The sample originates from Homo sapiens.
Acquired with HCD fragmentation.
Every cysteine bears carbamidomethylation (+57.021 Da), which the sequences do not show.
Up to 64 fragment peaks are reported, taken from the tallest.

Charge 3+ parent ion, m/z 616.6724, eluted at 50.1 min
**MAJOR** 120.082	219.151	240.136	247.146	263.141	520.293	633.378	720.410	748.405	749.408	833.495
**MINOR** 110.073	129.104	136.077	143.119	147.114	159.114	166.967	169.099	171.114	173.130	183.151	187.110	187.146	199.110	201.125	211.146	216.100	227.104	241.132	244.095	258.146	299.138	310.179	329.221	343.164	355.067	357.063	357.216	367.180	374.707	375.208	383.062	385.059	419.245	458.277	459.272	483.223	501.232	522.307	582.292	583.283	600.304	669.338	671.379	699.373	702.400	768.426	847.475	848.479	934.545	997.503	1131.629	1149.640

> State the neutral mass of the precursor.
Computed: 1846.995 Da. Method: (m/z − 1.00728) × 3.

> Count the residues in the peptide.
It has 17 residues.

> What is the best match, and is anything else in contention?
VSAVDQVSQTISLTRPF (prob. 99%)

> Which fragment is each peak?
y2 at 263.141, y3 at 419.245, y4 at 520.293, y5 at 633.378, y6 at 720.410, y7 at 833.495, y8 at 934.545, y10 at 1149.640, b2 at 187.110, b3 at 258.146, b4 at 357.216, b6 at 600.304, b7 at 699.373, y6-H2O at 702.400, y10-H2O at 1131.629, b2-H2O at 169.099, b3-H2O at 240.136, b6-H2O at 582.292, b6-NH3 at 583.283, b10-H2O at 997.503, a2 at 159.114, a4 at 329.221, a7 at 671.379, AV-CO internal at 143.119, AV internal at 171.114, IS-CO internal at 173.130, IS internal at 201.125, SQ internal at 216.100, DQ internal at 244.095, VDQ internal at 343.164, SLTR internal at 458.277, imm(F) at 120.082

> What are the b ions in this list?
b2, b3, b4, b6 and b7.